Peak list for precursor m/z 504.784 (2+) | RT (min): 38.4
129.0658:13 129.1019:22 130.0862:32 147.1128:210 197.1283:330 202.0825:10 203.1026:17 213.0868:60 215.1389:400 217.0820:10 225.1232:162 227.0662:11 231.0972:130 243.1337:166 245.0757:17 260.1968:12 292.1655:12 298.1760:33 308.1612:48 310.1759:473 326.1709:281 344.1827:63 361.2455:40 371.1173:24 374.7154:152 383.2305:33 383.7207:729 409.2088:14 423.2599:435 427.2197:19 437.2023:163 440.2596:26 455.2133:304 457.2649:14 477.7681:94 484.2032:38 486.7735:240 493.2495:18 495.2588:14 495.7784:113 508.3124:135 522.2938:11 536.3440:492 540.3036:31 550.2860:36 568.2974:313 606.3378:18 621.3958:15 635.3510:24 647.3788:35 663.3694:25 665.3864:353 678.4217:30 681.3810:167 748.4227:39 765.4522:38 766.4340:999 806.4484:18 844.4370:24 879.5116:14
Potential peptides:
* EITELLYK - 99%
Molecular formula: C47H77N9O15; Share of listed intensity explained: 80%; Residues the ladder does not order: none
Assigned peaks: {"129.10": "y1-H2O", "130.09": "y1-NH3", "147.11": "y1", "203.10": "internal TE-CO", "213.09": "internal TE-H2O", "215.14": "a2", "225.12": "b2-H2O", "231.10": "internal TE", "243.13": "b2", "292.17": "y2-H2O", "310.18": "y2", "326.17": "b3-H2O", "344.18": "b3", "374.72": "y6-H2O^2", "383.72": "y6^2", "423.26": "y3", "440.26": "y7^2", "455.21": "b4-H2O", "457.26": "internal ITEL", "495.78": "p-H2O^2", "536.34": "y4", "568.30": "b5-H2O", "647.38": "y5-H2O", "665.39": "y5", "681.38": "b6-H2O", "748.42": "y6-H2O", "766.43": "y6", "844.44": "b7-H2O", "879.51": "y7"}

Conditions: Experimental condition: run type: standard. Fragmentation = HCD. The peptides are synthetic standards.